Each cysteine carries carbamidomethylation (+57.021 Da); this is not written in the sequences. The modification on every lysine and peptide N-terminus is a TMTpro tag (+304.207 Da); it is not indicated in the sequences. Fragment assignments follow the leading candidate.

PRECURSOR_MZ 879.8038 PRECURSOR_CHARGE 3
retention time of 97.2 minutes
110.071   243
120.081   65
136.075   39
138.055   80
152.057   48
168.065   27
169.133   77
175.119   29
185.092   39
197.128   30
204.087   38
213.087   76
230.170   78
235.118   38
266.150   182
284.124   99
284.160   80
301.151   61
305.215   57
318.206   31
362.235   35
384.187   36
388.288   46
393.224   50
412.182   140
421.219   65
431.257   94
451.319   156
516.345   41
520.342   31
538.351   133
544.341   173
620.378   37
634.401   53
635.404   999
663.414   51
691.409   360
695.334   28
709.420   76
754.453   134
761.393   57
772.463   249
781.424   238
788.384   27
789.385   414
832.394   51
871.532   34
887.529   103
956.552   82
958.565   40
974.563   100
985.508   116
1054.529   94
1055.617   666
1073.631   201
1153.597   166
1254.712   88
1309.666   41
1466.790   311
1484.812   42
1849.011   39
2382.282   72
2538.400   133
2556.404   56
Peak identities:
110.071 → immonium H
120.081 → immonium F
169.133 → int PV-CO
185.092 → int PS
197.128 → int PV
213.087 → int PD
235.118 → int HP
266.150 → int PVS-H2O
284.124 → int PDA
284.160 → int PVS
305.215 → whole tag
318.206 → y3++
362.235 → b1+
384.187 → int AQPS
412.182 → int PDAQ
421.219 → int PSVH
431.257 → b2-H3PO4+
451.319 → y1+
520.342 → y2-H2O+
538.351 → y2+
544.341 → b3-H3PO4+
635.404 → y3+
691.409 → b4-H3PO4+
754.453 → y4-H2O+
761.393 → a4+
772.463 → y4+
789.385 → b4+
871.532 → y5+
887.529 → b6-H3PO4+
958.565 → y6+
974.563 → b7-H3PO4+
985.508 → b6+
1054.529 → b7-H2O+
1055.617 → y7+
1073.631 → b8-H3PO4+
1153.597 → b8-H2O+
1254.712 → y9+
1466.790 → y11+
1484.812 → b12-H3PO4+
1849.011 → y15+
Best match: GS[+79.9663]IFPVSVPDAQPSVHPSK [99%]
Molecular formula: C104[13C]14H188N25[15N]4O36P
Calculated monoisotopic mass: 2636.3860 Da
Precursor mass error: +1.3 ppm
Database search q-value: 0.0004
Residues the ladder does not order: S2-F4, P5-V6, S7-V8, P9-D10, A11-Q12

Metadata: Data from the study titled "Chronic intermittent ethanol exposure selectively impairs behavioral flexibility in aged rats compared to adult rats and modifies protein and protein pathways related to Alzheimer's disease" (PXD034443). The origin of the sample is Rattus norvegicus. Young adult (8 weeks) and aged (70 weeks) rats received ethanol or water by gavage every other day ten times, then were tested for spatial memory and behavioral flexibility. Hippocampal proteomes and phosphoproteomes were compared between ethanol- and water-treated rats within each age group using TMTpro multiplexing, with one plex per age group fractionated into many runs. Proteolysis: trypsin. Measurements were performed with Q Exactive HF as the instrument.